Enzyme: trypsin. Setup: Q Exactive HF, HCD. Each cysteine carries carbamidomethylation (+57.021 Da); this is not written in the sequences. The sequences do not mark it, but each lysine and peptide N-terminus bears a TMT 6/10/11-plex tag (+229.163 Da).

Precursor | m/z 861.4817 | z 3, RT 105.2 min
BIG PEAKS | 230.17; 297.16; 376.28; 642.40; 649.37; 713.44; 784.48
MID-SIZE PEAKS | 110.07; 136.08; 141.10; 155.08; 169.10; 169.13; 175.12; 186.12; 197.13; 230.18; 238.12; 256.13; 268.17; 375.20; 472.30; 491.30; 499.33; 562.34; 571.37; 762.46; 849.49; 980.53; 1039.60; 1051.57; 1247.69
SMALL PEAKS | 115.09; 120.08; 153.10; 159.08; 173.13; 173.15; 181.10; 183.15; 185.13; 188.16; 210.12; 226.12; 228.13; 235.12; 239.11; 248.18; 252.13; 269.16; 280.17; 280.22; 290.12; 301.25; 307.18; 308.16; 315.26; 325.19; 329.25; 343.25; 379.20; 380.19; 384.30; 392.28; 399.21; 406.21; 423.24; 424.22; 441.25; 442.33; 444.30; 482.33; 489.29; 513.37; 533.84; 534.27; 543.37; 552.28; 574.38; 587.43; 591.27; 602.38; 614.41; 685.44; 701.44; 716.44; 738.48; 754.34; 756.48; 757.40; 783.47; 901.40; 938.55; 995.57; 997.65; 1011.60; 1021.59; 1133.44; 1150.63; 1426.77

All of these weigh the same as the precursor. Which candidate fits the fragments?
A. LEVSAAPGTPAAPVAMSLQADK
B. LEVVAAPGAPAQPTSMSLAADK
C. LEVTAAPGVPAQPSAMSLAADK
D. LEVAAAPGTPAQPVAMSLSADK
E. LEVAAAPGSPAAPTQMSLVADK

Answer D: LEVAAAPGTPAQPVAMSLSADK.

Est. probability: 0.99
Annotation: int(AP-CO) at 141.10 | int(PG) at 155.08 | int(GT) at 159.08 | int(AP) at 169.10 | int(PV-CO) at 169.13 | int(PV) at 197.13 | int(QP) at 226.12 | tag ion at 230.17 | int(PGT-H2O) at 238.12 | int(PGT) at 256.13 | int(PVA) at 268.17 | int(AMS) at 290.12 | int(PAQ) at 297.16 | a1 at 315.26 | y4(2+) at 325.19 | b1 at 343.25 | y1 at 376.28 | int(PVAM) at 399.21 | int(PGTPA) at 424.22 | a2 at 444.30 | b2 at 472.30 | y2 at 491.30 | a3 at 543.37 | int(PGTPAQ) at 552.28 | y3 at 562.34 | b3 at 571.37 | a4 at 614.41 | b4 at 642.40 | y4 at 649.37 | a5 at 685.44 | b5 at 713.44 | a6 at 756.48 | y5 at 762.46 | b6 at 784.48 | y6 at 849.49 | b8 at 938.55 | y7 at 980.53 | a9 at 1011.60 | b9-H2O at 1021.59 | b9 at 1039.60 | y8 at 1051.57 | y9 at 1150.63 | y10 at 1247.69